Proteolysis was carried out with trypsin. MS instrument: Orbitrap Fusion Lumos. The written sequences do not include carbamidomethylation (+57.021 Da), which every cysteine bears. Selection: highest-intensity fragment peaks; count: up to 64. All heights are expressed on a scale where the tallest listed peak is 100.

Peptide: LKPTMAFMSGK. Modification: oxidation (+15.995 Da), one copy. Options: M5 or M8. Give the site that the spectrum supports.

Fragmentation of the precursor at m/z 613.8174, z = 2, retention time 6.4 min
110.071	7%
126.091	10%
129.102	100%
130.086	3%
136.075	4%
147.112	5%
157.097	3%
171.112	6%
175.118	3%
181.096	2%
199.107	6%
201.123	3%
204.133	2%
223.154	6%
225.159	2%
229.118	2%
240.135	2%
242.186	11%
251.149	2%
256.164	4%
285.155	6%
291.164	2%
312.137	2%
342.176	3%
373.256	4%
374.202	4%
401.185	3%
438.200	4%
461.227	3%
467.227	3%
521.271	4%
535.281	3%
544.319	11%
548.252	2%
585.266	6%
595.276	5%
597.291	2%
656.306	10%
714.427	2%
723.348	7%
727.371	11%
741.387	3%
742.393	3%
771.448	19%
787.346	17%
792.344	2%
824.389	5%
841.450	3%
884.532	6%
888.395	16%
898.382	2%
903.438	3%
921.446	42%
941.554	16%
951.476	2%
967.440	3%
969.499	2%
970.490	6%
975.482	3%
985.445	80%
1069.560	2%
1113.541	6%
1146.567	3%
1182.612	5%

LKPTMAFM(+15.99)SGK, modified at M8. Take y4 at 438.200, y5 at 585.266 and y6 at 656.306: this evidence fits M8 and not M5.

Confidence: 99%
Fragment assignments: 129.102 is y1-H2O; 130.086 is y1-NH3; 147.112 is y1; 204.133 is y2; 225.159 is b2-NH3; 242.186 is b2; 291.164 is y3; 374.202 is y4-CH4SO; 401.185 is int PTMA; 438.200 is y4; 521.271 is y5-CH4SO; 548.252 is int PTMAF; 585.266 is y5; 656.306 is y6; 723.348 is y7-CH4SO; 787.346 is y7; 824.389 is y8-CH4SO; 888.395 is y8; 921.446 is y9-CH4SO; 967.440 is y9-H2O; 985.445 is y9; 1113.541 is y10